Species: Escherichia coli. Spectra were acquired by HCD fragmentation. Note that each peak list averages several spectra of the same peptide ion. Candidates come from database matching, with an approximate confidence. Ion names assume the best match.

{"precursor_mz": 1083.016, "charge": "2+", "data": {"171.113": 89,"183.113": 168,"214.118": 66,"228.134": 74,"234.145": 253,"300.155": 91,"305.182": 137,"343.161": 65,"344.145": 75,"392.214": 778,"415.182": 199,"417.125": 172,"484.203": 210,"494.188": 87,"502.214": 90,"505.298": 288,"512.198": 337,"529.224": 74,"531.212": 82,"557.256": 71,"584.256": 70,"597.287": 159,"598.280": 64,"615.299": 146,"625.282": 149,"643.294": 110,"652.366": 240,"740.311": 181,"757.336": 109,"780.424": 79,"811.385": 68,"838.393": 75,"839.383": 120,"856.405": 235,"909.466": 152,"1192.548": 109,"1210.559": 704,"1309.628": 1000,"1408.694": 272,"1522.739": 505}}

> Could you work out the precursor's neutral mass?
The neutral mass is 2164.017 Da, from (m/z − 1.00728) × 2.

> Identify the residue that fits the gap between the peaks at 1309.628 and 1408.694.
Gap: 99.066 | Match: valine (V) | Residue mass: 99.068

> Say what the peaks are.
234.145 y2
305.182 y3
392.214 y4
505.298 y5
652.366 y6
780.424 y7
909.466 y8
1210.559 y11
1309.628 y12
1408.694 y13
1522.739 y14
171.113 b2
300.155 b3
415.182 b4
643.294 b6
757.336 b7
856.405 b8
1192.548 y11-18
512.198 b5-18
625.282 b6-18
740.311 b7-17
838.393 b8-18
839.383 b8-17
615.299 a6
214.118 int. NV
228.134 int. IN
343.161 int. N[Deamidated]IN
344.145 int. DN[Deamidated]I
417.125 int. GEDN[Deamidated]

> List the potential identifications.
LGEDN[Deamidated]INVVEGN[Deamidated]EQFISASK (prob. 95%)